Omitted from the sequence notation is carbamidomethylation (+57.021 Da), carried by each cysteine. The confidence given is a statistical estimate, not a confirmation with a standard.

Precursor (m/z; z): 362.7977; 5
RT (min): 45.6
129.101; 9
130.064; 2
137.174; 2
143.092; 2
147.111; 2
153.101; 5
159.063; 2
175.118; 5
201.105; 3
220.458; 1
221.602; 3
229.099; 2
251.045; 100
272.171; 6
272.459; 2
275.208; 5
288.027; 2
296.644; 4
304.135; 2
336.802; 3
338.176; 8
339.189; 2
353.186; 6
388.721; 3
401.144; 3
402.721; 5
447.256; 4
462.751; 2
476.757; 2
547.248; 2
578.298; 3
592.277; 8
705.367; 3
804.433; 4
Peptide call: KGPDGHLVFALPMGDKK
Chance of being right: 0.99
Precursor mass error: -4.7 ppm
Backbone bonds with an ion: 8 of 16
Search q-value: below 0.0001
Order not shown by the fragments: K1-H6, F9-L11, G14-D15
Peak annotations: 129.101 y1-H2O, 147.111 y1, 275.208 y2, 296.644 b6++, 338.176 y6++, 353.186 b7++, 401.144 internal PMGD, 402.721 b8++, 447.256 y4, 578.298 y5, 592.277 b6, 705.367 b7, 804.433 b8

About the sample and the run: Sample from Nitrospira moscoviensis. Conditions of this sample: run type: fraction series; strain: M-1; genome: NZ_CP011801.1; material: cells; medium: NOB mineral salts medium with nitrite; setting: membrane bioreactor, steady state; extract: soluble protein fraction, high pH reversed-phase fractionated; fraction: high pH fraction 6. The digestion used trypsin. The instrument in this experiment was Q Exactive.